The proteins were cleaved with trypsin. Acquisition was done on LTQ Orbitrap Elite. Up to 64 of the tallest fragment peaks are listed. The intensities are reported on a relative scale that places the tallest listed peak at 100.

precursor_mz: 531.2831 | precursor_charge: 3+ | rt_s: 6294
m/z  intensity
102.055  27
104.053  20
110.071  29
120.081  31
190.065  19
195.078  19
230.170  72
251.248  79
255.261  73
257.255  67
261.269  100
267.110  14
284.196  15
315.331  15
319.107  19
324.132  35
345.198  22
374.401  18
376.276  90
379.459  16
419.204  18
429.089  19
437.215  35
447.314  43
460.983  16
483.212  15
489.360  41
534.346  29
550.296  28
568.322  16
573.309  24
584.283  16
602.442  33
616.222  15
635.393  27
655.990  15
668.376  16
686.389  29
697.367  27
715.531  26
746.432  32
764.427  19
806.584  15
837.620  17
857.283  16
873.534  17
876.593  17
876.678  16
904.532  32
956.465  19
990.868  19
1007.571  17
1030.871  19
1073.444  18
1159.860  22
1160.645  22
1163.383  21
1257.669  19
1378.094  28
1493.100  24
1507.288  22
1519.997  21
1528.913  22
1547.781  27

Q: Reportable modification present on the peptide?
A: Reportable modification: yes; a TMT 6/10/11-plex tag on K12.

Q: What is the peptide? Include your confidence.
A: EHGLIFMETSAK[TMT6plex]
Confidence: 99%

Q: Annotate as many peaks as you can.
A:
mz,ion
102.055,a1
104.053,imm. M
110.071,imm. H
120.081,imm. F
230.170,cleaved tag
267.110,b2
284.196,int(GLI)
324.132,b3
376.276,y1
419.204,b4-18
437.215,b4
447.314,y2
534.346,y3
550.296,b5
635.393,y4
697.367,b6
746.432,y5-18

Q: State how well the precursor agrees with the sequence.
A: Calculated m/z 531.2832 implies an error of -0.2 ppm.

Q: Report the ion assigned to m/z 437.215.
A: At m/z 437.215 the ion is b4, which denotes the first 4 residues (EHGL), charge 1+.

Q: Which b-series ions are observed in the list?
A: b2, b3, b4, b5 and b6.

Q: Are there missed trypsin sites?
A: There are none.